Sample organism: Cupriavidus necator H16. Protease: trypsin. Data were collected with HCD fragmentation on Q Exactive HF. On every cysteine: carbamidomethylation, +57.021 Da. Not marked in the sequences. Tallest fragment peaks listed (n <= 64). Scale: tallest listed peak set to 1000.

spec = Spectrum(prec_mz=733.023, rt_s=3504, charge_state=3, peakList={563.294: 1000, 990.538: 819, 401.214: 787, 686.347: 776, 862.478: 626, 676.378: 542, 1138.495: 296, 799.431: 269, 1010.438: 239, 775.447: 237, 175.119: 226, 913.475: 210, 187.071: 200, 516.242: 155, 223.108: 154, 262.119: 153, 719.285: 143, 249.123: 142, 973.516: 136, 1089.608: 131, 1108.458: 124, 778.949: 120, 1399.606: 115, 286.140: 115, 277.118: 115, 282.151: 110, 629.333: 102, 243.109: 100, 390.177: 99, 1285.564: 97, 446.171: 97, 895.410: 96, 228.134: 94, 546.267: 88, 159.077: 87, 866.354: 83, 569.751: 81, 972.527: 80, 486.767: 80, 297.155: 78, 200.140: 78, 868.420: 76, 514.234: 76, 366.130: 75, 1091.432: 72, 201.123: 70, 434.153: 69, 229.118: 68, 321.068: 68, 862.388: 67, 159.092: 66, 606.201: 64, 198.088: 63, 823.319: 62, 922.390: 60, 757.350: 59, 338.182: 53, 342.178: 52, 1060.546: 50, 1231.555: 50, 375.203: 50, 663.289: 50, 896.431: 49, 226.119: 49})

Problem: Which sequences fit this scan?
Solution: GEVCCIFNQVQSVLPQYR - almost certain, 99%

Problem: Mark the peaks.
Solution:
175.119 y1
338.182 y2
563.294 y4
282.151 y4++
676.378 y5
775.447 y6
862.478 y7
990.538 y8
1089.608 y9
187.071 b2
286.140 b3
446.171 b4
606.201 b5
719.285 b6
866.354 b7
1108.458 b9
546.267 y4-NH3
972.527 y8-H2O
973.516 y8-NH3
486.767 y8-H2O++
1091.432 b9-NH3
159.077 a2
200.140 internal QV-CO
201.123 internal EV-CO
226.119 internal PQ
228.134 internal QV
229.118 internal EV
243.109 internal NQ
262.119 internal FN
321.068 internal CC
342.178 internal NQV
375.203 internal IFN
390.177 internal FNQ
434.153 internal CCI